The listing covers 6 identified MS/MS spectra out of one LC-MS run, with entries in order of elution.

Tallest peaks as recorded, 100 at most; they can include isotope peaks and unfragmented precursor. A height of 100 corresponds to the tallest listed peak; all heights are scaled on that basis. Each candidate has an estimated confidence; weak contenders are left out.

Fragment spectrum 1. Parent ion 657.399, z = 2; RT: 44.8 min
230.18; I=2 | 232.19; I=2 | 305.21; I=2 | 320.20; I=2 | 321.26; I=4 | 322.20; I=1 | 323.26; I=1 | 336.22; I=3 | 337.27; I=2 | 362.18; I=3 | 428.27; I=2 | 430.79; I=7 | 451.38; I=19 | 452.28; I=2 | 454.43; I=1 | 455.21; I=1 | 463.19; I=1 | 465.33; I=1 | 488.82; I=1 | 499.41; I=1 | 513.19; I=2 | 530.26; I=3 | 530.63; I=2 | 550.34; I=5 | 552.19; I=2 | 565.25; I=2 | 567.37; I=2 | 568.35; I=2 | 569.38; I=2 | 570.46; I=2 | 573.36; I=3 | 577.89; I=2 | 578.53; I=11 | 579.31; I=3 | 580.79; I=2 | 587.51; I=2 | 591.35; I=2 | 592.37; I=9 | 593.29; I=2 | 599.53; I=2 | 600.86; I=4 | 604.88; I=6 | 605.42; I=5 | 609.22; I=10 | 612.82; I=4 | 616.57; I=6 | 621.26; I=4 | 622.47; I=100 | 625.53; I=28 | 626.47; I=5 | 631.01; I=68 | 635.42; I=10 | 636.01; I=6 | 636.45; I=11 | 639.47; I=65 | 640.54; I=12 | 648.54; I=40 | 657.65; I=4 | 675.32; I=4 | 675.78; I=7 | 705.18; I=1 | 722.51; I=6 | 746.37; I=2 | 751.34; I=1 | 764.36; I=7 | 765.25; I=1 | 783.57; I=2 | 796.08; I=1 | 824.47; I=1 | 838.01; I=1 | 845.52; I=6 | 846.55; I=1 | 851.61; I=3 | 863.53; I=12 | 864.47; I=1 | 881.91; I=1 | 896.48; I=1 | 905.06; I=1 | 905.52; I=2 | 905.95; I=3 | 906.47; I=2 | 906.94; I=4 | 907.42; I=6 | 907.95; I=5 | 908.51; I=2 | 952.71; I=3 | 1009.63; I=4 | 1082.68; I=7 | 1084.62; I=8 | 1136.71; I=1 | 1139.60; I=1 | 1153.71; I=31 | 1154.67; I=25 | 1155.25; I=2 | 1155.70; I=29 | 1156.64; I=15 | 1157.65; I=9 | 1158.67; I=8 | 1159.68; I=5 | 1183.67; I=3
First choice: [TMTpro]-GTEATVK[TMTpro]
Match confidence: 90%
Close rivals: nothing close
What each peak is: 362.18 -> b1; 451.38 -> y1; 452.28 -> y1 isotope; 550.34 -> y2; 592.37 -> b3; 593.29 -> b3 isotope; 635.42 -> a4; 648.54 -> parent-H2O++; 722.51 -> y4; 764.36 -> b5; 765.25 -> b5 isotope; 845.52 -> b6-H2O; 846.55 -> b6-H2O isotope; 851.61 -> y5; 863.53 -> b6; 864.47 -> b6 isotope; 952.71 -> y6

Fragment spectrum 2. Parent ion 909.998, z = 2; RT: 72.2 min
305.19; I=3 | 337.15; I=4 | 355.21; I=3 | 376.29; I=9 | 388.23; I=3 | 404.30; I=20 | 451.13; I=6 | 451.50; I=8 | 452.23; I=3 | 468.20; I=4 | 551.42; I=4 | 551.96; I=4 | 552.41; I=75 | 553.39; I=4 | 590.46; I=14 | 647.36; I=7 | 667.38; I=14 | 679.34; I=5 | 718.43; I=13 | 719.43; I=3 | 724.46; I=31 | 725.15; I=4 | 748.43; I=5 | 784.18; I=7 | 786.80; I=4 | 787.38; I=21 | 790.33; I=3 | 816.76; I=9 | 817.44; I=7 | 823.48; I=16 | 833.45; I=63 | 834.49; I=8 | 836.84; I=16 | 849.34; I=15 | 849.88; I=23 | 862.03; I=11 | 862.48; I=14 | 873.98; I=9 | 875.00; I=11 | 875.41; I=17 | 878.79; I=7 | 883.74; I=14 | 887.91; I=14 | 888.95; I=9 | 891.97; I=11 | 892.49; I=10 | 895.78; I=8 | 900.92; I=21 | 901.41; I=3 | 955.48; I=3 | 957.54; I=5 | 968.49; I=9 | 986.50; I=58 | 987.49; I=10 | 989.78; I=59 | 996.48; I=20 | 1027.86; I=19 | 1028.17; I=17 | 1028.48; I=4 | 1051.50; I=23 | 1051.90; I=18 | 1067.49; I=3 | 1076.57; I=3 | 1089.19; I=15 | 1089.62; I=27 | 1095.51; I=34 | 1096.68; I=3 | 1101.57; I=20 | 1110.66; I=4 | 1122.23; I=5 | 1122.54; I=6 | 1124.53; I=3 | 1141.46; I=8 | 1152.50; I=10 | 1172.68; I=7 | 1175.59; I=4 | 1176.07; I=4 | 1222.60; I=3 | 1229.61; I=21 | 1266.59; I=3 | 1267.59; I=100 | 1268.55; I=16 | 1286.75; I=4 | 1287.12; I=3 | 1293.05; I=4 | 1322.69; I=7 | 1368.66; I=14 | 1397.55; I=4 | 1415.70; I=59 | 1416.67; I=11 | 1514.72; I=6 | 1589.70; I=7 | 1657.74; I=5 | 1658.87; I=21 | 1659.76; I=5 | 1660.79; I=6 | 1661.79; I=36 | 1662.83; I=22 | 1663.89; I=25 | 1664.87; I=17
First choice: [TMTpro]-VWGADYVGDTK[TMTpro]
Match confidence: 99%
Close rivals: nothing close
What each peak is: 376.29 -> a1; 404.30 -> b1; 551.42 -> y7++; 552.41 -> y2; 553.39 -> y2 isotope; 590.46 -> b2; 647.36 -> b3; 667.38 -> y3; 718.43 -> b4; 719.43 -> b4 isotope; 724.46 -> y4; 823.48 -> y5; 833.45 -> b5; 834.49 -> b5 isotope; 900.92 -> parent-H2O++; 968.49 -> y6-H2O or a6; 986.50 -> y6; 987.49 -> y6 isotope; 996.48 -> b6; 1095.51 -> b7; 1096.68 -> b7 isotope; 1101.57 -> y7; 1152.50 -> b8; 1172.68 -> y8; 1229.61 -> y9; 1267.59 -> b9; 1268.55 -> b9 isotope; 1368.66 -> b10; 1415.70 -> y10; 1416.67 -> y10 isotope

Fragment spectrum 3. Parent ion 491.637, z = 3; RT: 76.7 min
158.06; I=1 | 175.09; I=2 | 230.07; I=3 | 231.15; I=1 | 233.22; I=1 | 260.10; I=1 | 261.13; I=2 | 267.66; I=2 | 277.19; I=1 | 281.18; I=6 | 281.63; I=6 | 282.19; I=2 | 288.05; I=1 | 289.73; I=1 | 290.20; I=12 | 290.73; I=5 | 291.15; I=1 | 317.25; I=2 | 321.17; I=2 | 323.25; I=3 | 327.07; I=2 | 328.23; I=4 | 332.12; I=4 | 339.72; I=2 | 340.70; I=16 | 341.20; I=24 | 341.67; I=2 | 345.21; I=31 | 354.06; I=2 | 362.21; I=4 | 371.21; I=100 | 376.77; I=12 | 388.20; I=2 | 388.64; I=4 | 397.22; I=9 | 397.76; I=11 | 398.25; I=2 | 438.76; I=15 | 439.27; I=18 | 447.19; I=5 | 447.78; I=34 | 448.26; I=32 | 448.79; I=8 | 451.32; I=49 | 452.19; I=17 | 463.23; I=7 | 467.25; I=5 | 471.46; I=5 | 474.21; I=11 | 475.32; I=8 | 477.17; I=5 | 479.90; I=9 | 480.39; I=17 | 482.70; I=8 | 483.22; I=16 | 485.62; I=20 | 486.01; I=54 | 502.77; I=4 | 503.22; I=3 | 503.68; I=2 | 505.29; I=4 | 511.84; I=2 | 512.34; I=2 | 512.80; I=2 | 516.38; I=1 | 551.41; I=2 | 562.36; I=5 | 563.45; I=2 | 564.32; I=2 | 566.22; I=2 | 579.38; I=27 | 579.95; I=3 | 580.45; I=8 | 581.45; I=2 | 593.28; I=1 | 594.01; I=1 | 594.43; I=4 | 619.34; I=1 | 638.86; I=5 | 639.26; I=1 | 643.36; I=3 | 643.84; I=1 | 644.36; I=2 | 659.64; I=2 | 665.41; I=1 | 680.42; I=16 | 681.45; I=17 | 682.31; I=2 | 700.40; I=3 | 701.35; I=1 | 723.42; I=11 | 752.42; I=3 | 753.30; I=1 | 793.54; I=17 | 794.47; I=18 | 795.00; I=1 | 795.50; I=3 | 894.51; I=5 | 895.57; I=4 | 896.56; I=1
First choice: [TMTpro]-VFELTQK[TMTpro]
Match confidence: 98%
Close rivals: nothing close
What each peak is: 290.20 -> y2++; 340.70 -> y3++ or b3++; 397.22 -> y4++ or b4++; 438.76 -> b5-H2O++; 447.78 -> b5++; 451.32 -> y1; 452.19 -> y1 isotope; 486.01 -> parent-H2O+++; 562.36 -> y2-NH3; 563.45 -> y2-NH3 isotope; 579.38 -> y2; 680.42 -> y3 or b3; 793.54 -> y4 or b4; 894.51 -> b5; 895.57 -> b5 isotope

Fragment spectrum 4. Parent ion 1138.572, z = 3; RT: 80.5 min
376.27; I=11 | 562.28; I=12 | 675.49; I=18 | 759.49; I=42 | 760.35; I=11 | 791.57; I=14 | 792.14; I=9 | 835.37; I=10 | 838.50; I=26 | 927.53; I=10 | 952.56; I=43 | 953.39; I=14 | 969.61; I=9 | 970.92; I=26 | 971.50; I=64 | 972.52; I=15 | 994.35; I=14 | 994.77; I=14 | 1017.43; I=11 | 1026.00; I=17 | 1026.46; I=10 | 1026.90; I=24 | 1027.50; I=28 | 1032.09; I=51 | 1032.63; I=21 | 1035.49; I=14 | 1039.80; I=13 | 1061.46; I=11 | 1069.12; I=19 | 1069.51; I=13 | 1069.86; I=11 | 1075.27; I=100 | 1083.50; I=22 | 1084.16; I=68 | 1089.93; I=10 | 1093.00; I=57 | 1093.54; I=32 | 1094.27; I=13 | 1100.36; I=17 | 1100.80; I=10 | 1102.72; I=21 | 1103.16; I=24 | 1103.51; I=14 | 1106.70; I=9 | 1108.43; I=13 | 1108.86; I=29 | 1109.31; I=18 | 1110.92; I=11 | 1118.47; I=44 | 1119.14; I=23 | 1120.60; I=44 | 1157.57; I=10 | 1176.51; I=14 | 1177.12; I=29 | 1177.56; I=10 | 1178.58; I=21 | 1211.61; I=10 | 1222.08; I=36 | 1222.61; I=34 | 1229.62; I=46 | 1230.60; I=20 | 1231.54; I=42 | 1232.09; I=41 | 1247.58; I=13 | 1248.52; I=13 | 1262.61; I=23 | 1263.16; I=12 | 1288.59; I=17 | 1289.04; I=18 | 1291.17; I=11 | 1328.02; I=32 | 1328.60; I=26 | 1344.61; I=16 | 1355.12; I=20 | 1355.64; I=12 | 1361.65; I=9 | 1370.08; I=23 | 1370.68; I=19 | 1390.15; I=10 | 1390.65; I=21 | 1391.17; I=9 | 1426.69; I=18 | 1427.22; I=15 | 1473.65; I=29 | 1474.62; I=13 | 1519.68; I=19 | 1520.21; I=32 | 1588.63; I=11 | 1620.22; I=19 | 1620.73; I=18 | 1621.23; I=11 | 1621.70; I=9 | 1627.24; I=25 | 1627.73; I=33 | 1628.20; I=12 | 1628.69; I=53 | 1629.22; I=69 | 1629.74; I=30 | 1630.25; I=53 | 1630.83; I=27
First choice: [TMTpro]-AWLYNPEGTGK[TMTpro]DEDEEPDTLAEAVR
Match confidence: 99%
Close rivals: nothing close
What each peak is: 376.27 -> b1; 562.28 -> b2; 675.49 -> b3; 759.49 -> y7; 760.35 -> y7 isotope; 838.50 -> b4; 952.56 -> b5; 953.39 -> b5 isotope; 971.50 -> y9; 972.52 -> y9 isotope; 1035.49 -> b13++; 1039.80 -> y16++; 1083.50 -> y10-NH3; 1084.16 -> b14-H2O++; 1093.00 -> b14++; 1118.47 -> y18++; 1157.57 -> b15++; 1178.58 -> b7; 1211.61 -> y11-H2O; 1222.08 -> b16++; 1229.62 -> y11; 1230.60 -> y11 isotope; 1231.54 -> y20++; 1288.59 -> y21++; 1328.02 -> b18++; 1344.61 -> y12; 1473.65 -> y13; 1474.62 -> y13 isotope; 1520.21 -> y24++; 1588.63 -> y14; 1620.22 -> b24++

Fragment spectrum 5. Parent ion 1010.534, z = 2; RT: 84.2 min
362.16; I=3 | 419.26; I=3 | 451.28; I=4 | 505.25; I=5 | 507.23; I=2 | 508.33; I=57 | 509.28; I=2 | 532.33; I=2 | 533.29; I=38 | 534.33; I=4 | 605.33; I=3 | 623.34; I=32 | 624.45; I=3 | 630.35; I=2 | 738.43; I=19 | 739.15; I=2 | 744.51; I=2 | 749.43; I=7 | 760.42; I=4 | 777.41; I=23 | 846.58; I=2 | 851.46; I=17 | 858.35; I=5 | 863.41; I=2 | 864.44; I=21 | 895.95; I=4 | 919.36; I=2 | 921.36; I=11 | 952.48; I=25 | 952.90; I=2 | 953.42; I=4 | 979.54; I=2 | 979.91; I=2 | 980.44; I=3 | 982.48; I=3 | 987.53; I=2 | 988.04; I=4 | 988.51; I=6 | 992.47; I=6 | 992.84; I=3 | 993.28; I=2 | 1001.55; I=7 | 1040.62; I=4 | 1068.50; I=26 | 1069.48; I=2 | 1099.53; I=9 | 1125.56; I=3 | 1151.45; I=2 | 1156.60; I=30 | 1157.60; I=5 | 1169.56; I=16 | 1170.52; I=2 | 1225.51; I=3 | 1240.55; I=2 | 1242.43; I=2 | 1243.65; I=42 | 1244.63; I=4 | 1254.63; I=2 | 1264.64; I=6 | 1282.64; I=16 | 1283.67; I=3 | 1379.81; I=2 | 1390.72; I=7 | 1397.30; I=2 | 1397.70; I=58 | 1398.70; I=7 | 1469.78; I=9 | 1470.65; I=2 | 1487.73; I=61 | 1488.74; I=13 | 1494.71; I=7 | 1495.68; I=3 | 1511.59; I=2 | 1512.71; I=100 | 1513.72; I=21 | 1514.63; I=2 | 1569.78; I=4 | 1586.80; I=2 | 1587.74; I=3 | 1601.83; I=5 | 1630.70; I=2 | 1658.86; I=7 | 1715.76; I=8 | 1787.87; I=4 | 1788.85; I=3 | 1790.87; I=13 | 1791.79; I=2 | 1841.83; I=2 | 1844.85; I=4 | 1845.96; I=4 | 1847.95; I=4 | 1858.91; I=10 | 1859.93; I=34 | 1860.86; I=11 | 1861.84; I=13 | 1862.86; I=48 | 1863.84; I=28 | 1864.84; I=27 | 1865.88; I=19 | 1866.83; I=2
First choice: [TMTpro]-GGNPFSGFTLDDGK[TMTpro]
Match confidence: 99%
Close rivals: nothing close
What each peak is: 362.16 -> b1; 419.26 -> b2; 451.28 -> y1; 505.25 -> a3; 508.33 -> y2; 509.28 -> y2 isotope; 533.29 -> b3; 534.33 -> b3 isotope; 605.33 -> y3-H2O; 623.34 -> y3; 624.45 -> y3 isotope; 630.35 -> b4; 738.43 -> y4; 749.43 -> a5; 760.42 -> b5-NH3; 777.41 -> b5; 851.46 -> y5; 864.44 -> b6; 921.36 -> b7; 952.48 -> y6; 1001.55 -> parent-H2O++; 1040.62 -> a8; 1068.50 -> b8; 1069.48 -> b8 isotope; 1099.53 -> y7; 1156.60 -> y8; 1157.60 -> y8 isotope; 1169.56 -> b9; 1170.52 -> b9 isotope; 1243.65 -> y9; 1244.63 -> y9 isotope; 1264.64 -> b10-H2O; 1282.64 -> b10; 1283.67 -> b10 isotope; 1390.72 -> y10; 1397.70 -> b11; 1398.70 -> b11 isotope; 1469.78 -> y11-H2O; 1487.73 -> y11; 1488.74 -> y11 isotope; 1494.71 -> b12-H2O; 1512.71 -> b12; 1513.72 -> b12 isotope; 1569.78 -> b13; 1601.83 -> y12; 1658.86 -> y13

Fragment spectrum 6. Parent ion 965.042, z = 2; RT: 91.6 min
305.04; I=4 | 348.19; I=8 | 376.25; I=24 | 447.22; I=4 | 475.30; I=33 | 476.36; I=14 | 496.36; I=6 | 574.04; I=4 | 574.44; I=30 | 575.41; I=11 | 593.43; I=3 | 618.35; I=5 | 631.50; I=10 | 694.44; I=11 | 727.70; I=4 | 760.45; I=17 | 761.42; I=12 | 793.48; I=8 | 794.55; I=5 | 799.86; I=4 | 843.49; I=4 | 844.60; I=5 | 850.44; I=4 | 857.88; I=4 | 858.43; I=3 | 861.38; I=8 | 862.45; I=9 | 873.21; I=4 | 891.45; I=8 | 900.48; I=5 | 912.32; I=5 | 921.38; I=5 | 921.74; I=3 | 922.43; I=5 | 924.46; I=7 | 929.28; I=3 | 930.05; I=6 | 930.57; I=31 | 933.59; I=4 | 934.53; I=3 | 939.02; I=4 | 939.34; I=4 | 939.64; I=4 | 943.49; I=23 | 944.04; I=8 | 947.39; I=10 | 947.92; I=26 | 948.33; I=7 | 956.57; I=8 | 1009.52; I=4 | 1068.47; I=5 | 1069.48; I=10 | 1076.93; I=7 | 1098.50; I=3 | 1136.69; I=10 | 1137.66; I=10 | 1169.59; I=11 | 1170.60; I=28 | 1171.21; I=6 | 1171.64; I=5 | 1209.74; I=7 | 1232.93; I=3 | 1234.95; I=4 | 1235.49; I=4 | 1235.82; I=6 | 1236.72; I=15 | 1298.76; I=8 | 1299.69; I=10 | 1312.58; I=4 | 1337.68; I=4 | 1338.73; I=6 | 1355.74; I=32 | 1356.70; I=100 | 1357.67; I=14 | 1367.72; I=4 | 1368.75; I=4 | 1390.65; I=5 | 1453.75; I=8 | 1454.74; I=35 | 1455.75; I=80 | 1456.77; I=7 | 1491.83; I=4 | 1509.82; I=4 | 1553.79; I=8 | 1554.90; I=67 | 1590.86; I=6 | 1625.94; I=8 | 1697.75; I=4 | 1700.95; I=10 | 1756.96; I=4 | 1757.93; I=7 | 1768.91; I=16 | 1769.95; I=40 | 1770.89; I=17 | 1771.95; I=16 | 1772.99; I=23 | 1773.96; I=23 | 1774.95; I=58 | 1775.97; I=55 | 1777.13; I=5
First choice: [TMTpro]-AVVGETFQVTATVFR
Match confidence: 99%
Close rivals: nothing close
What each peak is: 348.19 -> a1; 376.25 -> b1; 475.30 -> b2; 476.36 -> b2 isotope; 574.44 -> b3; 575.41 -> b3 isotope; 593.43 -> y5; 631.50 -> b4; 694.44 -> y6; 760.45 -> b5; 793.48 -> y7; 794.55 -> y7 isotope; 843.49 -> b6-H2O; 861.38 -> b6; 1136.69 -> b8; 1169.59 -> y10; 1235.82 -> b9; 1298.76 -> y11; 1337.68 -> y12-H2O; 1338.73 -> y12-NH3; 1355.74 -> y12; 1454.74 -> y13; 1491.83 -> b12-NH3; 1553.79 -> y14; 1590.86 -> b13-NH3

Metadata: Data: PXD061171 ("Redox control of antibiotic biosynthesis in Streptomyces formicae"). Species of origin: Streptomyces formicae. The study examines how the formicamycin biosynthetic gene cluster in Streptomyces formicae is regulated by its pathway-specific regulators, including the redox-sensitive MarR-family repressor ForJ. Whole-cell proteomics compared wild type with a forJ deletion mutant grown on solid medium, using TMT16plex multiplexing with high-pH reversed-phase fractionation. Sample conditions: material: whole-cell biomass; medium: SFM agar; time: 5 days growth. Protease used: trypsin. Which instrument and fragmentation? Orbitrap Eclipse and CID. Fragments were measured at unit resolution, so match them within 0.5 m/z.